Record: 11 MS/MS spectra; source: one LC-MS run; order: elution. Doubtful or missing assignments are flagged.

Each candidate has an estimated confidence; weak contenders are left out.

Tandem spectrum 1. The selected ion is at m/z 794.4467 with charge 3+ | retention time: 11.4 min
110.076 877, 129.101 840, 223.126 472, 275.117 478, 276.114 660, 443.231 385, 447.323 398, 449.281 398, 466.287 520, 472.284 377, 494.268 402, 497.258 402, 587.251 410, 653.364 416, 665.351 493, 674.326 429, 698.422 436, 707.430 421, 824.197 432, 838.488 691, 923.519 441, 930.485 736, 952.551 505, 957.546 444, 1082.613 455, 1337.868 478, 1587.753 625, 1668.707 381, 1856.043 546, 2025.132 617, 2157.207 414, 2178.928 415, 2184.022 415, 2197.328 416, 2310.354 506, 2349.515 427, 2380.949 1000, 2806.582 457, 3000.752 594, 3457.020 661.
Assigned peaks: nothing assigned
Assignment: unassigned

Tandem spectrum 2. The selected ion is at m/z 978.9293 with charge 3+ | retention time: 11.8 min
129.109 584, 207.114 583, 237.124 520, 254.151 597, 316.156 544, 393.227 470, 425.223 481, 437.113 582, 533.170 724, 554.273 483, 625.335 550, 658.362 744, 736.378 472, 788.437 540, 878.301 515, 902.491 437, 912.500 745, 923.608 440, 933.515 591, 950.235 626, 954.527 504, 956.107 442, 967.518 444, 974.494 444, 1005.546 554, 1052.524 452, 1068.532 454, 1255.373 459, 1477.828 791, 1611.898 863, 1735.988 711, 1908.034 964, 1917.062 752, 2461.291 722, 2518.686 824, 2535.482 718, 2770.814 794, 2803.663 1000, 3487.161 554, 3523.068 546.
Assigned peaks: nothing assigned
Assignment: not identified

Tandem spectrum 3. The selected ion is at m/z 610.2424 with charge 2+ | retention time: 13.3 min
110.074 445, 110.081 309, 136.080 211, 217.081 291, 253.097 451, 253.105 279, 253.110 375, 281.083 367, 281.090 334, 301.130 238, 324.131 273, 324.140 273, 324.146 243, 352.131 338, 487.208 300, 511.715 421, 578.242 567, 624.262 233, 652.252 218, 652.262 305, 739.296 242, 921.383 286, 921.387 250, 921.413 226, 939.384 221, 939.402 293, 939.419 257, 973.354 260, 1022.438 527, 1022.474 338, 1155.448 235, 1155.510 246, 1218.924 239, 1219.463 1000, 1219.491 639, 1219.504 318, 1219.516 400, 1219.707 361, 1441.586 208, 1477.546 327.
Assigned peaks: nothing assigned
Assignment: no confident match

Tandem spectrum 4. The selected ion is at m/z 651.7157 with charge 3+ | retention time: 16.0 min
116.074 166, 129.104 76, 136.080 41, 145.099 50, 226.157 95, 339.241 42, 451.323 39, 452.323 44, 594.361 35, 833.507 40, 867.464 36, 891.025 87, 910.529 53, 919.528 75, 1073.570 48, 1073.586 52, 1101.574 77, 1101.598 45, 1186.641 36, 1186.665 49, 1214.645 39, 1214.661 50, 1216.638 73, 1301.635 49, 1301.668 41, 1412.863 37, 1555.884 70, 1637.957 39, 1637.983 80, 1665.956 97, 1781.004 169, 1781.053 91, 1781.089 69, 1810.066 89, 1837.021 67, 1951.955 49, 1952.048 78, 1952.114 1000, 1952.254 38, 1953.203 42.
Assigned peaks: b15(2+) at 891.03, b16-18(2+) at 910.53, b16(2+) at 919.53, y14 at 1555.88, b15 at 1781.05
Assignment: IQRLLMKDPKKRLGCGP [low, 45%]; other [low, 55%]

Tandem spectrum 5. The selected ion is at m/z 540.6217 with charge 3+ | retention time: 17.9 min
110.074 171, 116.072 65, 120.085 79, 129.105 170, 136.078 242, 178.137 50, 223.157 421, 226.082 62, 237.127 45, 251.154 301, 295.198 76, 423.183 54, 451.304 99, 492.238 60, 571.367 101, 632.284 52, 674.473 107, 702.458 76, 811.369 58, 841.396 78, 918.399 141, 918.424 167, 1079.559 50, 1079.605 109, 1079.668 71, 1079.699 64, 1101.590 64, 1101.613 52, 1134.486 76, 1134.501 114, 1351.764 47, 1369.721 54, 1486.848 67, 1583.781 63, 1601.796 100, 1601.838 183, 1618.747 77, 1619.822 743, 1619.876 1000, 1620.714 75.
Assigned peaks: H immonium at 110.07, Y immonium at 136.08, a2 at 223.16, b2 at 251.15, b5(2+) at 295.20, int(PWHA) at 492.24, b5-18 at 571.37, a6 at 674.47, b6 at 702.46, y8 at 918.40, b12 at 1351.76, y12 at 1369.72, precursor at 1619.88
Assignment: HIPKILPWHAGTYS [fairly high, 90%]
Theoretical neutral mass: 1618.8620 Da
Bond coverage: 4 of 13
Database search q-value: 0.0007
Organism: Homo sapiens

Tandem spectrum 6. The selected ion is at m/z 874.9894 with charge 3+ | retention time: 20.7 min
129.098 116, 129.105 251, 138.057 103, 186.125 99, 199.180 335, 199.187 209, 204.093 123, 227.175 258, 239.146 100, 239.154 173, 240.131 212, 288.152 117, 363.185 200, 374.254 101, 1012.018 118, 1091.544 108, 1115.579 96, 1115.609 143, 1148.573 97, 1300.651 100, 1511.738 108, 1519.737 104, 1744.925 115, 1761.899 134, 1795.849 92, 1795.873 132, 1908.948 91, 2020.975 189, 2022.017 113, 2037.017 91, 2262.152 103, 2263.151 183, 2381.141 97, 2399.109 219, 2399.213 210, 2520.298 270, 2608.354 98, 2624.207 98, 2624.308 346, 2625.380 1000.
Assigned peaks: nothing assigned
Assignment: no peptide assigned
Part of the spectrum fits: LIFAGKQLEDGRTLSDYNIQKES [z=3] - b2 at 227.18, y3 at 363.19, b10 at 1115.61, b16 at 1744.93, b18 at 2022.02, b22 at 2520.30

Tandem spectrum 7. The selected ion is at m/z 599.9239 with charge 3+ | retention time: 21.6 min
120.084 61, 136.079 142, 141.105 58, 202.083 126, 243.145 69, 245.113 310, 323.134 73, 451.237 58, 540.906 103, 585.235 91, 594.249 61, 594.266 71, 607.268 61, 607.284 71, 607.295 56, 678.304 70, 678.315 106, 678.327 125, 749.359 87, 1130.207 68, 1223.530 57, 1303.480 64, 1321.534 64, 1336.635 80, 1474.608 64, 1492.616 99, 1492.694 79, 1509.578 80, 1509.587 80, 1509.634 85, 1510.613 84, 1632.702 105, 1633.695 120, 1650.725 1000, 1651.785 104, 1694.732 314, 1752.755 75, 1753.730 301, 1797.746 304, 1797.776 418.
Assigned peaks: nothing assigned
Assignment: unknown

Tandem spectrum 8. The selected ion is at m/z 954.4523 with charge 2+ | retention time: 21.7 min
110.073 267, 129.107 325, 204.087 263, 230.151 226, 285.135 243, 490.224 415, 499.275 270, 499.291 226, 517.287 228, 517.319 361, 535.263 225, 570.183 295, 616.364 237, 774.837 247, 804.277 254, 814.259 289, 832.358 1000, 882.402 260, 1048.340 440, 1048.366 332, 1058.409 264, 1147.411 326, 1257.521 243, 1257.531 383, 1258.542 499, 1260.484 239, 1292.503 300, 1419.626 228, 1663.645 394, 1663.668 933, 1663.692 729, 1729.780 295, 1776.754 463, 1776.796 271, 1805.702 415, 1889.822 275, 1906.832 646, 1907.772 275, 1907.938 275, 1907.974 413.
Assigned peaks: H immonium at 110.07, b5-18 at 499.29, b5 at 517.29, b6 at 616.36, b14(2+) at 774.84, b15(2+) at 832.36, y9 at 1058.41, y11 at 1292.50, b13 at 1419.63, b15 at 1663.69, b16 at 1776.80
Assignment: SSTKLVSFHDDSDEDLL [fairly high, 90%]
Theoretical neutral mass: 1906.8796 Da
Bond coverage: 7 of 16
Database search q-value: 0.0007
Organism: Homo sapiens

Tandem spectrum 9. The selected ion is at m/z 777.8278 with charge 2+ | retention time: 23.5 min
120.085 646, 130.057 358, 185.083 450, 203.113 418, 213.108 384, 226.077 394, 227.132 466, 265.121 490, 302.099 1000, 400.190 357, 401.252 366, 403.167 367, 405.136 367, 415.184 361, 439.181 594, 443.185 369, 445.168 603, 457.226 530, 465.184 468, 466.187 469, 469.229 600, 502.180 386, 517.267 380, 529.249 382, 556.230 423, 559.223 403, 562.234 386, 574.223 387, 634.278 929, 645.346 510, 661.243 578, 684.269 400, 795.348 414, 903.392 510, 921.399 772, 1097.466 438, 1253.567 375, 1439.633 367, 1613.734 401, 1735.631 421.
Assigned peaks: b4 at 445.17, y6 at 634.28, b6 at 661.24, b8-18 at 903.39, b8 at 921.40
Assignment: SNNEESFILDADSN [low, 60%]; other [low, 40%]

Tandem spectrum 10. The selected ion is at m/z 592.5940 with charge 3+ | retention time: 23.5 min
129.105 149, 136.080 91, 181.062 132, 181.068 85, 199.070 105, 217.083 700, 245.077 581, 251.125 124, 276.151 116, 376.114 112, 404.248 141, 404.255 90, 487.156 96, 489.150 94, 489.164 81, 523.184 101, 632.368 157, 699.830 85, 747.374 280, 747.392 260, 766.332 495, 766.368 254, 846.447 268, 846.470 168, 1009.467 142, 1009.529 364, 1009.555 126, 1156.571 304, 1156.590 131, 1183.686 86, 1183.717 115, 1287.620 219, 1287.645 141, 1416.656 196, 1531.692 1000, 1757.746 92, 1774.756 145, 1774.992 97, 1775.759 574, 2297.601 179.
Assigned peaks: a2 at 217.08, b2 at 245.08, y2 at 276.15, y3 at 404.25, b4 at 489.15, int(DEMF) at 523.18, y5 at 632.37, y11-18(2+) at 699.83, y6 at 747.39, y12(2+) at 766.37, y7 at 846.45, y8 at 1009.53, y9 at 1156.59, y10 at 1287.62, y11 at 1416.66, y12 at 1531.69, precursor at 1775.76
Assignment: DEDEMFYVDLDKKE [high, 99%]
Theoretical neutral mass: 1774.7607 Da
Bond coverage: 10 of 13
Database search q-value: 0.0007
Organism: Homo sapiens

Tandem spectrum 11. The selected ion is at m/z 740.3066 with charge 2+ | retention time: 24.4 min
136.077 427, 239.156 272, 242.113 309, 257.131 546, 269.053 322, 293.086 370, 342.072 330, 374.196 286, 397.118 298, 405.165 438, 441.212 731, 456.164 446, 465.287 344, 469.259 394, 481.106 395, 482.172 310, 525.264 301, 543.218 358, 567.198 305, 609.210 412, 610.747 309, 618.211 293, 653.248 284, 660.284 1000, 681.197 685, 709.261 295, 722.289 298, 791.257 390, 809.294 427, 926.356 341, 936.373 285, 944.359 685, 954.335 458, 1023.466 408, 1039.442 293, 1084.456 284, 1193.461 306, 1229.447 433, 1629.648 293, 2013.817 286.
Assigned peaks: nothing assigned
Assignment: no confident match

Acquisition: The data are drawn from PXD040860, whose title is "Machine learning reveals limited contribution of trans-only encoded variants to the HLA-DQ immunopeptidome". The analysed material came from Homo sapiens. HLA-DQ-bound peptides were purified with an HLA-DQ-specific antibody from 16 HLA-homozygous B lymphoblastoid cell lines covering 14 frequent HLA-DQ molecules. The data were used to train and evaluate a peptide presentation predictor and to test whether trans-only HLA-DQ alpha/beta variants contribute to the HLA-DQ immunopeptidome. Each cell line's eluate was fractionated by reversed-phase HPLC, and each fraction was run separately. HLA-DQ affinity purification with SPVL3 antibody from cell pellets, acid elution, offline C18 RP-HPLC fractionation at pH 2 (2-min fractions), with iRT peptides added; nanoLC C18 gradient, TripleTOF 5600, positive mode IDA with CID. The sample: run type: fraction series; strain: IHW09084; material: HLA-homozygous B lymphoblastoid cells; medium: RPMI with 15% fetal bovine serum and sodium pyruvate; extract: HLA-DQ-bound peptides (SPVL3 antibody affinity eluate); fraction: RP-HPLC fraction 21. The analysis was done without digesting the sample with a protease. Instrument: TripleTOF 5600.